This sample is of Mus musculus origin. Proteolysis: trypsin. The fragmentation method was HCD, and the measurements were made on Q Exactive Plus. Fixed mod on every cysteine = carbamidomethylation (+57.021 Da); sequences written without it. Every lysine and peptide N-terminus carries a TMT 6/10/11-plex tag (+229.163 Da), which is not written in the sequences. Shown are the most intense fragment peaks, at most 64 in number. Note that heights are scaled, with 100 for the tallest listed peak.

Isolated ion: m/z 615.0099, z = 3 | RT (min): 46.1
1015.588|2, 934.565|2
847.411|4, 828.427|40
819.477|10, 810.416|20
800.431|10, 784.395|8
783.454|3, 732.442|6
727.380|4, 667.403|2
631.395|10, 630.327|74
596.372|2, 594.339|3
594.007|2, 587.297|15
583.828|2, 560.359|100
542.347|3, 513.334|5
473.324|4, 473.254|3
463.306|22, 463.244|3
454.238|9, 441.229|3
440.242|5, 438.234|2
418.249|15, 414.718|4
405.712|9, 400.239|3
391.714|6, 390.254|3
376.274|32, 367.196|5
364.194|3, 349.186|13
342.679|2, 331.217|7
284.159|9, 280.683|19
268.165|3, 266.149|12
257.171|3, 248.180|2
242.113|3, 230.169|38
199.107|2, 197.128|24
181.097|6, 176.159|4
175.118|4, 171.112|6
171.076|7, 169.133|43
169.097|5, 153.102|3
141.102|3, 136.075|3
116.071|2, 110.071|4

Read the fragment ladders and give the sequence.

In neutral form, the 3+ precursor at m/z 615.0099 has a mass of 1842.008 Da.

Reading the y ions from the C-terminus, with water plus a proton (19.018) as the start:
y1 376.274: +357.256 = K(+229.16)
y2 463.306: +87.032 = S
y3 560.359: +97.053 = P
y4 631.395: +71.036 = A
y5 732.442: +101.047 = T
y6 819.477: +87.035 = S
y8 1015.588: +196.111 = maybe P + V; order not shown
From the last y ion to the intact peptide (MH+): 827.43 = a gap of unknown composition

Here is the b series, read from the N-terminus and starting from a proton (1.007):
b1 331.217: +330.210 = T with the terminal +229.16
b2 418.249: +87.032 = S
b4 630.327: +212.078 = maybe D + P; order not shown
b5 727.380: +97.053 = P
b6 828.427: +101.047 = T

Reading, N- to C-terminus: TS(212.078 Da)PT(196.111 Da)STAPSK (unresolved stretches are given as masses).

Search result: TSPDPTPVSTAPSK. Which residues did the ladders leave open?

PD accounts for the 212.078 gap (calc. 212.080).
PV accounts for the 196.111 gap (calc. 196.121).
Total: 1842.014 Da calculated, 1842.008 Da from the precursor.

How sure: near certain
Fragment annotation: y3 at 560.359; b4 at 630.327; internal-PV-CO at 169.133; b6 at 828.427; cleaved tag at 230.169; y1 at 376.274; internal-PV at 197.128; y2 at 463.306; b6-H2O at 810.416; y3^2+ at 280.683; b2 at 418.249; internal-PVS-H2O at 266.149; y4 at 631.395; a6 at 800.431; y6 at 819.477; internal-PVS at 284.159; b1 at 331.217; internal-PT-H2O at 181.097; internal-PT-CO at 171.112; y5 at 732.442; internal-AP at 169.097; b5 at 727.380; y3-H2O at 542.347; internal-AP-CO at 141.102; a2 at 390.254; b2-H2O at 400.239; internal-PT at 199.107; y8 at 1015.588